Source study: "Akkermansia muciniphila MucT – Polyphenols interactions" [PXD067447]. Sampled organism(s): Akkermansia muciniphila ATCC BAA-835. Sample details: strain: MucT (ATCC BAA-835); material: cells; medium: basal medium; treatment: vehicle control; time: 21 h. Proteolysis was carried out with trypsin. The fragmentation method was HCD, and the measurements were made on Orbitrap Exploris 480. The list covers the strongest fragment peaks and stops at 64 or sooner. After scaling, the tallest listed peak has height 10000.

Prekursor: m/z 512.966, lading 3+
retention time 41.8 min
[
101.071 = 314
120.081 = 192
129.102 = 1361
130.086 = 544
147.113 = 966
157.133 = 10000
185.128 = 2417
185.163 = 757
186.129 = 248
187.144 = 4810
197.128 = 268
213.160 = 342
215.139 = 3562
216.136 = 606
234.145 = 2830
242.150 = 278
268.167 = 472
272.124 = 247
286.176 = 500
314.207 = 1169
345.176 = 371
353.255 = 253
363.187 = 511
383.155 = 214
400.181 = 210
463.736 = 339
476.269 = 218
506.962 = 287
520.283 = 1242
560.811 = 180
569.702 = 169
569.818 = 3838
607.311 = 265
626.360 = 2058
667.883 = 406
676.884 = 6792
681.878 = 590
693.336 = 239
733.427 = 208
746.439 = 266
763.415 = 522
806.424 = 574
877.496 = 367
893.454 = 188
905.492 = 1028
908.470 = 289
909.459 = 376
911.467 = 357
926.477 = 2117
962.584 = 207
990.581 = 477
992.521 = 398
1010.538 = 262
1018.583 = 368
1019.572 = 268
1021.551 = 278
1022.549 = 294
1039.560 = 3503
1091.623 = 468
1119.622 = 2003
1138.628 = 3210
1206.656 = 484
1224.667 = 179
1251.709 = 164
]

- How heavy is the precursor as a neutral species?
  Neutral mass = 3 × (m/z − 1.00728) = 1535.876 Da.

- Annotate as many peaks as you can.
  147.113,y1 +K
234.145,y2 +S
363.187,y3 +E
476.269,y4 +L
607.311,y5 +M
763.415,y6 +R
926.477,y7 +Y
1039.560,y8 +I
520.283,y8++
1138.628,y9 +V
569.818,y9++
1251.709,y10 +L
626.360,y10++
676.884,y11++ +T
733.427,y12++ +I
185.128,b2 +AI
286.176,b3 +T
129.102,y1-H2O
130.086,y1-NH3
216.136,y2-H2O
345.176,y3-H2O
908.470,y7-H2O
1021.551,y8-H2O
560.811,y9-H2O++
667.883,y11-H2O++
268.167,b3-H2O
157.133,a2
506.962,precursor-H2O+++
185.163,int(LV-CO)
187.144,int(IT-CO)
197.128,int(IT-H2O)
213.160,int(LV)
215.139,int(IT)
314.207,int(TLV)
1022.549,y8-H2O 13C

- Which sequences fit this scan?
  AITLVIYRMLESK (prob. 0.99)

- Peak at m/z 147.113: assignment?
  m/z 147.113 = y1; the last residue (K), charge 1+.